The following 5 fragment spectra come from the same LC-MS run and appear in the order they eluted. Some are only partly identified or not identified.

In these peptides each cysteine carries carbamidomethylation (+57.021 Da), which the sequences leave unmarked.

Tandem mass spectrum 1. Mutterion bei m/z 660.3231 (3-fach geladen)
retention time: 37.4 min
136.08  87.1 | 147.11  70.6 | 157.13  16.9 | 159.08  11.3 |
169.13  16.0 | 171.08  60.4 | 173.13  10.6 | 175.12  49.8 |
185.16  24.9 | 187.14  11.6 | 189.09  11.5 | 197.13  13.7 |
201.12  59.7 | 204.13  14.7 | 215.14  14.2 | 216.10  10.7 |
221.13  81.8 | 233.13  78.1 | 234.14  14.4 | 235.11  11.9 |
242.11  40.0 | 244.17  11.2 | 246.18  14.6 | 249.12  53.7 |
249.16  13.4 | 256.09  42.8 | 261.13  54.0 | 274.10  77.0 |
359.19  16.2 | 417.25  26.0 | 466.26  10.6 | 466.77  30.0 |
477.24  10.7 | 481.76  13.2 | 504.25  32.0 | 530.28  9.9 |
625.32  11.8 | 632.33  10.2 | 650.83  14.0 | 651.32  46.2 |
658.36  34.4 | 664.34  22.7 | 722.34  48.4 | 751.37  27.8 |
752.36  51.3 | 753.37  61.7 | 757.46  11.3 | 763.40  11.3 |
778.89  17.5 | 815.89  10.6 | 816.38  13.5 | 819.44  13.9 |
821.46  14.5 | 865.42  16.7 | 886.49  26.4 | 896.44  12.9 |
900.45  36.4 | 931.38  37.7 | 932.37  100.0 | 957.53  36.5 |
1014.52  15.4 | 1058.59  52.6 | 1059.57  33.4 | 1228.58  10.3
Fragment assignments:
147.11 y1
246.18 y2
664.34 y6
763.40 y7
900.45 y8
1228.58 y11
722.34 y13++
778.89 y14++
189.09 b2
751.37 b7
865.42 b8
171.08 b2-H2O
242.11 b3-H2O
136.08 immonium Y
Interpretation: TSAYISQNDVHVGEMTVK (prob. 99%)
PTMs: none
Formula: C84H135N23O30S

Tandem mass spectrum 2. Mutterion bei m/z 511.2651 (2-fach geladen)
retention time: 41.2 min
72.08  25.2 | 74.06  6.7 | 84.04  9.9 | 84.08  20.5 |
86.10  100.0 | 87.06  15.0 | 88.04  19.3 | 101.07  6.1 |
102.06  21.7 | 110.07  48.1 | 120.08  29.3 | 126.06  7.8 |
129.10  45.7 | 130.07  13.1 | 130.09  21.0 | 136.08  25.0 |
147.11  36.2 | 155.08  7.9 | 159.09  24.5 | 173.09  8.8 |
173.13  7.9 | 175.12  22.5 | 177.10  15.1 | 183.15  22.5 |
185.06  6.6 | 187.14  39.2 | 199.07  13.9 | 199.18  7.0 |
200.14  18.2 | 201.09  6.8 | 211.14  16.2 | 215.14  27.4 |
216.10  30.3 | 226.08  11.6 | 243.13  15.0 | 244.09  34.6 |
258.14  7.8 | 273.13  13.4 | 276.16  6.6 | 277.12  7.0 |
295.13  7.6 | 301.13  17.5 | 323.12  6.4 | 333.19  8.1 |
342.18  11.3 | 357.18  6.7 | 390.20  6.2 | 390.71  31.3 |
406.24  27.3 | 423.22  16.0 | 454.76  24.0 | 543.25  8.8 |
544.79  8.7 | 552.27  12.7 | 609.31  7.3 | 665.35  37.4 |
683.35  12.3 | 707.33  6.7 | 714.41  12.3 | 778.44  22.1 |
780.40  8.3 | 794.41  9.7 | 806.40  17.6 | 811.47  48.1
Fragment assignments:
147.11 y1
276.16 y2
423.22 y3
552.27 y4
665.35 y5
778.44 y6
244.09 b2
357.18 b3
129.10 y1-H2O
130.09 y1-NH3
258.14 y2-H2O
226.08 b2-H2O
87.06 a1
216.10 a2
390.20 internal LEF
84.04 immonium E-H2O
84.08 immonium K-NH3
86.10 immonium L/I
102.06 immonium E
120.08 immonium F
Interpretation: NEILEFEK (prob. 95%)
PTMs: none
Formula: C46H72N10O16

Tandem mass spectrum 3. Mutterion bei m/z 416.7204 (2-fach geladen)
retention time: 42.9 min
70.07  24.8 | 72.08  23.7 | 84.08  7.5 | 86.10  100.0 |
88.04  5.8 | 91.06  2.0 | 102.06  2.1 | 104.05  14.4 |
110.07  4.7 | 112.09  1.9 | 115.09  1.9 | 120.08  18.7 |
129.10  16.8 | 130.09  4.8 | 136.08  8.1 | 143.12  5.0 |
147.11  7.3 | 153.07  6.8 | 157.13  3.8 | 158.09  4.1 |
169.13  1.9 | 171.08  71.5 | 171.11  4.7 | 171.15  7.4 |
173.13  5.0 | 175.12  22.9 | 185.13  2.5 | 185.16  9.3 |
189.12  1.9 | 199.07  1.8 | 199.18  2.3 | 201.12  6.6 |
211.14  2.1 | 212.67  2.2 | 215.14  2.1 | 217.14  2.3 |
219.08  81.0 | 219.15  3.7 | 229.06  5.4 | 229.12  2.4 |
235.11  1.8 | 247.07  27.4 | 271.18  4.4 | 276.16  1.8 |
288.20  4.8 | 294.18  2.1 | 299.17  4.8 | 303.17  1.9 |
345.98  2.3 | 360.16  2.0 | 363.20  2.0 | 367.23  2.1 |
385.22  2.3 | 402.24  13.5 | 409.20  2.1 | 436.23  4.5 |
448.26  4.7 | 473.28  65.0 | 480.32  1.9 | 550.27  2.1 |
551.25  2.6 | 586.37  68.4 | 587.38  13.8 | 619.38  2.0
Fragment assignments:
175.12 y1
288.20 y2
402.24 y3
473.28 y4
586.37 y5
247.07 b2
360.16 b3
158.09 y1-NH3
271.18 y2-NH3
385.22 y3-NH3
229.06 b2-H2O
88.04 a1
219.08 a2
157.13 internal LA-CO
185.13 internal LA
299.17 internal LAN
86.10 immonium L/I
104.05 immonium M
112.09 immonium R-NH3
Interpretation: DMLANLR (prob. 80%); alternatively something else (prob. 20%)

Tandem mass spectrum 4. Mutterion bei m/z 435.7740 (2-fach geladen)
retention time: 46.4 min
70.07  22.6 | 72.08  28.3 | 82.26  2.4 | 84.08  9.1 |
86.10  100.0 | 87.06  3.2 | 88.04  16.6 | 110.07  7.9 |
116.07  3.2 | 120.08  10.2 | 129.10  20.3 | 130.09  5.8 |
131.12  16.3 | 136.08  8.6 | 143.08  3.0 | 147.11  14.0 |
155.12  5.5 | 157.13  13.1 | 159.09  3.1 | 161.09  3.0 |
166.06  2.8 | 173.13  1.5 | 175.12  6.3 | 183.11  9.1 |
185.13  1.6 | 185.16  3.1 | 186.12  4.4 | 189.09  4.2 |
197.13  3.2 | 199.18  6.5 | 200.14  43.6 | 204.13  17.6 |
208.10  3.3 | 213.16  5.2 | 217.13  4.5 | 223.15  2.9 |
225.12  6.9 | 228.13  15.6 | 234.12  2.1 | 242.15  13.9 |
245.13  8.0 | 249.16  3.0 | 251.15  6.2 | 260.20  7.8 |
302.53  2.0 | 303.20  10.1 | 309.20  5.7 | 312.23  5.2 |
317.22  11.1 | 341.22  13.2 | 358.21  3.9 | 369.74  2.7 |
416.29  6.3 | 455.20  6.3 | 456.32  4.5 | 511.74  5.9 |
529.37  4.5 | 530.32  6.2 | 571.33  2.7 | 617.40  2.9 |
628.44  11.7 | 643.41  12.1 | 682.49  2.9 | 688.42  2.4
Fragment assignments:
147.11 y1
204.13 y2
303.20 y3
416.29 y4
530.32 y5
643.41 y6
228.13 b2
341.22 b3
129.10 y1-H2O
130.09 y1-NH3
186.12 y2-H2O
87.06 a1
200.14 a2
185.16 internal LV-CO
213.16 internal LV
72.08 immonium V
84.08 immonium K-NH3
86.10 immonium L/I
Interpretation: NLLNLVGK (prob. 90%)
PTMs: none
Formula: C39H71N11O11

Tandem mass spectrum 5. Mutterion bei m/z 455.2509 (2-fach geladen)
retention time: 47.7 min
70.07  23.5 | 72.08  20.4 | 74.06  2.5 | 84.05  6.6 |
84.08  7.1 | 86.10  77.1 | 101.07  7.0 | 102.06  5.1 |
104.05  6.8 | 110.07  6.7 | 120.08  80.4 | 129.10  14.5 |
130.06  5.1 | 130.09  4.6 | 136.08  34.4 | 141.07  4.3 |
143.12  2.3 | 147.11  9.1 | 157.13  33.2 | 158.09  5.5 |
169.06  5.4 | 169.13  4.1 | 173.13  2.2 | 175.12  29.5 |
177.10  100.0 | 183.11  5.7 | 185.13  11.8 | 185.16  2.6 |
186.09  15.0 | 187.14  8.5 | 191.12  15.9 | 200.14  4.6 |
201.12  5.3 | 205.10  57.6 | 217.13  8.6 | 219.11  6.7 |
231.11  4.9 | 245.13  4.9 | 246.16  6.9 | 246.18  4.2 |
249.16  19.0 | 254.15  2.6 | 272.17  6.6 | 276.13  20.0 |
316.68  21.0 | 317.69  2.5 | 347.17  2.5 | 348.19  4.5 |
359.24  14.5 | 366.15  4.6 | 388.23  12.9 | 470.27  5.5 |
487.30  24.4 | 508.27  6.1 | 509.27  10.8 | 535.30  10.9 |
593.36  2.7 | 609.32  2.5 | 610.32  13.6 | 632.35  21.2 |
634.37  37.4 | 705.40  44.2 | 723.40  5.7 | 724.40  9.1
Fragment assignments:
175.12 y1
246.16 y2
359.24 y3
487.30 y4
634.37 y5
317.69 y5++
705.40 y6
205.10 b2
276.13 b3
158.09 y1-NH3
470.27 y4-NH3
177.10 a2
157.13 internal LA-CO
185.13 internal LA
191.12 internal FA-CO
219.11 internal FA
347.17 internal AFQ
84.05 immonium Q-NH3
86.10 immonium L/I
101.07 immonium Q
120.08 immonium F
Interpretation: GFAFQLAR (prob. 90%)
PTMs: none
Formula: C43H64N12O10

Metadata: Proteins were digested with trypsin. Data were collected on Q Exactive HF.